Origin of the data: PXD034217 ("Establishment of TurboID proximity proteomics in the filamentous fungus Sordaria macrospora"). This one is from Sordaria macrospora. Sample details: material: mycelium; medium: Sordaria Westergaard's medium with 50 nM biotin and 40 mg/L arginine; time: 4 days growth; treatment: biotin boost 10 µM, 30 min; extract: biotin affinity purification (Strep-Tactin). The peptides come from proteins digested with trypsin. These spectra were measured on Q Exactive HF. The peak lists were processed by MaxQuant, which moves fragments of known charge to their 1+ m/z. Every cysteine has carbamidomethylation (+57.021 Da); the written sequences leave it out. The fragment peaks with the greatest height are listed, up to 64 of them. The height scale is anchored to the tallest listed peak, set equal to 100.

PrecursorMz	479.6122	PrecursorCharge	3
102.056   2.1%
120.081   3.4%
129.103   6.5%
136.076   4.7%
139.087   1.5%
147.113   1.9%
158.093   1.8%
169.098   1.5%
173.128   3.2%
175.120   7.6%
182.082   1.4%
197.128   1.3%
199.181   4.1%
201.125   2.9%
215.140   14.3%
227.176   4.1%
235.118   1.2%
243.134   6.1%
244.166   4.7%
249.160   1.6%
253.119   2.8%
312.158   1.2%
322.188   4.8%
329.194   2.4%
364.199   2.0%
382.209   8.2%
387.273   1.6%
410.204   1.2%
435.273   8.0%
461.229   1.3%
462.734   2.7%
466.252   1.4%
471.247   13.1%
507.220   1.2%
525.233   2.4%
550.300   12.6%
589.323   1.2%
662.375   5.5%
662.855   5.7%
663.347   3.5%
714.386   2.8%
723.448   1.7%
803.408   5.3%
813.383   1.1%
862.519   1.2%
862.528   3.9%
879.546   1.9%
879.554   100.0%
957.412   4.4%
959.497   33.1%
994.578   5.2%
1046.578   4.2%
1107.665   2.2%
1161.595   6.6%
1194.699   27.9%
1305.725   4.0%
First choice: IESLDPALIRPGR
Confidence: confident, 99%
PTMs: none
Precursor error: +0.0 ppm
Cleavages seen: 7 of 12
Organism: Sordaria macrospora
Precursor neutral mass: 1435.815 Da
Order taken from the database: P6-R10, P11-G12
Assigned peaks:
E immonium: 102.056
y1-NH3: 158.093
internal-PA: 169.098
internal-SL-CO: 173.128
y1: 175.120
internal-LI-CO: 199.181
internal-SL: 201.125
a2: 215.140
internal-LI: 227.176
b2: 243.134
b3-H2O: 312.158
y3: 329.194
y12++: 662.375
y8-NH3: 862.528
y8: 879.554
y9: 994.578
y10: 1107.665
y11: 1194.699
y12-H2O: 1305.725